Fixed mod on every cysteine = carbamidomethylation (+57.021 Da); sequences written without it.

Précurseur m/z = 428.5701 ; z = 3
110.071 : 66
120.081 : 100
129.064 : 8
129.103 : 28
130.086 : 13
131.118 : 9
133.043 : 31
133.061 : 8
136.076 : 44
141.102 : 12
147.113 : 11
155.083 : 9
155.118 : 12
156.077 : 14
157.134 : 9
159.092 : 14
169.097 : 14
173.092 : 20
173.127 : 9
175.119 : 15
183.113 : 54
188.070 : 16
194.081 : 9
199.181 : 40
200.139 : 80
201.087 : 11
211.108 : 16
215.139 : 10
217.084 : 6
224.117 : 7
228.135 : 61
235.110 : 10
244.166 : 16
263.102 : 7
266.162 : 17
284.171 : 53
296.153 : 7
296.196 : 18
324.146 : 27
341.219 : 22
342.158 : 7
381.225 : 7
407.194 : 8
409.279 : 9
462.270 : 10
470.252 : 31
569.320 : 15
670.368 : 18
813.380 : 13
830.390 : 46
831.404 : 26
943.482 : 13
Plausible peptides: {"LNLICTVWHK": "99%"}
Modifications: only the fixed ones
Theoretical neutral mass: 1282.6856 Da
Error: +2.2 ppm
Intensity explained: 51%
Bond coverage: 8 of 9
Species: Homo sapiens
Marked peaks: 110.07 [imm H], 129.10 [y(1)-18], 130.09 [y(1)-17], 133.04 [imm C(cam)], 147.11 [y(1)], 159.09 [imm W], 200.14 [a(2)], 211.11 [b(2)-17], 228.14 [b(2)], 266.16 [y(2)-18], 284.17 [y(2)], 296.15 [internal WH-28], 324.15 [internal WH], 341.22 [b(3)], 470.25 [y(3)], 569.32 [y(4)], 670.37 [y(5)], 813.38 [y(6)-17], 830.39 [y(6)], 943.48 [y(7)]

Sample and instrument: Origin (species): Homo sapiens. Sample conditions: material: urine; method: Orbitrap Exploris 480, FAIMS 3 compensation voltages, 180 min gradient. The peptides result from digestion with trypsin. Fragmentation mode: HCD.